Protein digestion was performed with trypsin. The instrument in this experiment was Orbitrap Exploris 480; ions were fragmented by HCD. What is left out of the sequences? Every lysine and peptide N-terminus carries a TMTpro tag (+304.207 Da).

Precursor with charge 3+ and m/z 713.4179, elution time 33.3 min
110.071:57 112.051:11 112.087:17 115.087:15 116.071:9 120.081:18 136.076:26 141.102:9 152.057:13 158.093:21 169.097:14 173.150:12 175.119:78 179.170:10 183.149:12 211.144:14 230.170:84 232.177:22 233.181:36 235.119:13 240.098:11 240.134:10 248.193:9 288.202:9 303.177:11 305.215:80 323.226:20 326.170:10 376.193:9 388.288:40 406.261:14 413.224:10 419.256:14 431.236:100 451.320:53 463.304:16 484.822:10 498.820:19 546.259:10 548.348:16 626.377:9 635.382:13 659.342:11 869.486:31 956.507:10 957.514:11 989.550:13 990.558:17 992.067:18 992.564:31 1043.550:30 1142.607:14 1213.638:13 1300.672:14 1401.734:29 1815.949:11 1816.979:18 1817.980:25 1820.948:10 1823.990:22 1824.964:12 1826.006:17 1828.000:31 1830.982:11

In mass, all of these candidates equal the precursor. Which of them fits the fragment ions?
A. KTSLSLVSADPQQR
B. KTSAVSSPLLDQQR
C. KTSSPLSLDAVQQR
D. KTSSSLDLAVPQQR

Answer: B

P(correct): 99%
Peaks accounted for:
| m/z | ion |
|---|---|
| 112.087 | R-NH3 immonium |
| 158.093 | y1-NH3 |
| 175.119 | y1 |
| 303.177 | y2 |
| 305.215 | tag ion |
| 413.224 | y3-H2O |
| 431.236 | y3 |
| 463.304 | b3^2 |
| 498.820 | b4^2 |
| 546.259 | y4 |
| 548.348 | b5^2 |
| 626.377 | b7-H2O^2 |
| 635.382 | b7^2 |
| 659.342 | y5 |
| 869.486 | y7 |
| 956.507 | y8 |
| 957.514 | y8+i |
| 1043.550 | y9 |
| 1142.607 | y10 |
| 1213.638 | y11 |
| 1300.672 | y12 |
| 1401.734 | y13 |